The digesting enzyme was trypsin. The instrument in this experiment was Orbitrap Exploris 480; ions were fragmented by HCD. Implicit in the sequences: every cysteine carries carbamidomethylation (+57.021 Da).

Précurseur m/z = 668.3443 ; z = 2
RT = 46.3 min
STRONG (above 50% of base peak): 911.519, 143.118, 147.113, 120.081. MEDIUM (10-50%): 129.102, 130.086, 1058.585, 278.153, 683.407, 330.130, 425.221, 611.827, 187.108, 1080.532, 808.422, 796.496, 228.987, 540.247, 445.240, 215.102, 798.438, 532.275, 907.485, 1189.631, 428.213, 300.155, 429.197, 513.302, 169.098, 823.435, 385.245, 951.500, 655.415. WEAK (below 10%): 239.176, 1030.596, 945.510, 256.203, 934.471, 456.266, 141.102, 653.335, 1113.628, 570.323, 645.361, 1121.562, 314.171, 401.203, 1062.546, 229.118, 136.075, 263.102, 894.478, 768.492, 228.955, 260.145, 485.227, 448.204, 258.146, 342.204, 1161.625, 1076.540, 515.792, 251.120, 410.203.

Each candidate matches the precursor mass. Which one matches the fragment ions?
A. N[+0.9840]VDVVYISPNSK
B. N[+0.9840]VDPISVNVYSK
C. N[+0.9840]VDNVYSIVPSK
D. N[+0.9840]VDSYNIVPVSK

Answer: A (N[+0.9840]VDVVYISPNSK).

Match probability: 0.99
Fragment annotation:
* 129.102 = y1-18
* 130.086 = y1-17
* 136.075 = imm(Y)
* 147.113 = y1
* 187.108 = a2
* 215.102 = b2
* 314.171 = y6-18^2+
* 330.130 = b3
* 401.203 = a4
* 428.213 = y4-17
* 429.197 = b4
* 445.240 = y4
* 532.275 = y5
* 645.361 = y6
* 808.422 = y7
* 907.485 = y8
* 1121.562 = y10